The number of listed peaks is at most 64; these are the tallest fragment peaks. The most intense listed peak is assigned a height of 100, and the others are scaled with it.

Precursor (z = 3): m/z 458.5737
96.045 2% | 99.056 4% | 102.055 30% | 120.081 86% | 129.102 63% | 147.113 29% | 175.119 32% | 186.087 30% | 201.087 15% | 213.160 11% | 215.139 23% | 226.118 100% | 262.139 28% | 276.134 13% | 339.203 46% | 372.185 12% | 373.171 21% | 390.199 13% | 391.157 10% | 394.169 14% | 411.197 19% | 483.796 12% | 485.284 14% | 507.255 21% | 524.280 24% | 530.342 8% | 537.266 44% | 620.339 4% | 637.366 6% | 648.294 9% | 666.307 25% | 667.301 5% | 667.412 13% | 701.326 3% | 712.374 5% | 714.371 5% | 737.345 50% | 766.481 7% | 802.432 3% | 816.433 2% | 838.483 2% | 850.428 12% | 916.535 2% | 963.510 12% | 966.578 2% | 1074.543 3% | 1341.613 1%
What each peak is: 147.113 -> y1 +K, 262.139 -> y2 +D, 390.199 -> y3 +Q, 537.266 -> y4 +F, 666.307 -> y5 +E, 737.345 -> y6 +A, 850.428 -> y7 +L, 963.510 -> y8 +L, 186.087 -> b2 +AN, 411.197 -> b4 +PQ, 524.280 -> b5 +L, 637.366 -> b6 +L, 129.102 -> y1-H2O, 372.185 -> y3-H2O, 373.171 -> y3-NH3, 648.294 -> y5-H2O, 1074.543 -> y9-NH3, 394.169 -> b4-NH3, 507.255 -> b5-NH3, 620.339 -> b6-NH3, 201.087 -> int AE, 226.118 -> int PQ, 276.134 -> int FQ, 339.203 -> int PQL, 102.055 -> immonium E, 120.081 -> immonium F
First choice: ANPQLLAEFQDK [0.99]
Calculated monoisotopic mass: 1372.6987 Da; Precursor mass error: +0.4 ppm; Backbone bonds with an ion: 9 of 11

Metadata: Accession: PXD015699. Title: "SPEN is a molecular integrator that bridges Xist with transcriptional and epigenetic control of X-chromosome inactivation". This one is from Mus musculus. Digestion: trypsin. Instrument: Q Exactive HF-X; fragmentation: HCD.